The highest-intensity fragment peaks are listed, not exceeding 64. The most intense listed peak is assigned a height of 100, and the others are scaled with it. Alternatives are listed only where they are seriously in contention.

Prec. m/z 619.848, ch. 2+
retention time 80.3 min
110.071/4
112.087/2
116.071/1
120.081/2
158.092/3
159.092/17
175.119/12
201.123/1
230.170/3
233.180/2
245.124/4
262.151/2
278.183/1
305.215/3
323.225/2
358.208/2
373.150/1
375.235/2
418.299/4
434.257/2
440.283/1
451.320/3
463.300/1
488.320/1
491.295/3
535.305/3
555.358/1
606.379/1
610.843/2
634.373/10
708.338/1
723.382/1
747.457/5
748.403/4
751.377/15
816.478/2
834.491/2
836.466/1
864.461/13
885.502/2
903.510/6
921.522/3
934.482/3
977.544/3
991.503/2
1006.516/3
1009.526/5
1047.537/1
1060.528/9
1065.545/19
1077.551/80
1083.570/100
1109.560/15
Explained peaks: [(112.087, "imm(R-NH3)"), (158.092, "y1-NH3"), (159.092, "imm(W)"), (175.119, "y1"), (245.124, "y2-NH3"), (262.151, "y2"), (305.215, "tag ion"), (358.208, "y3-NH3"), (375.235, "y3"), (463.300, "a1"), (488.320, "y4"), (491.295, "b1"), (610.843, "parent-H2O²⁺"), (723.382, "a3"), (748.403, "y6"), (751.377, "b3"), (836.466, "a4"), (864.461, "b4"), (977.544, "b5")]
Peptide candidates:
1) [TMTpro]-WEMLLSR, probability 98%
Formula: C50[13C]7H92N12[15N]2O14S
Share of listed intensity explained: 23%
Bonds covered: 5 of 6
Measured neutral mass: 1237.681 Da

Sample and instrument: Sample origin: Rattus norvegicus. Recorded for this sample: material: hippocampus; time: young adult (8 weeks old at start); tmt mix: ethanol gavage and water gavage rats; fraction: 15. Cleaved with trypsin. Source instrument: Q Exactive HF.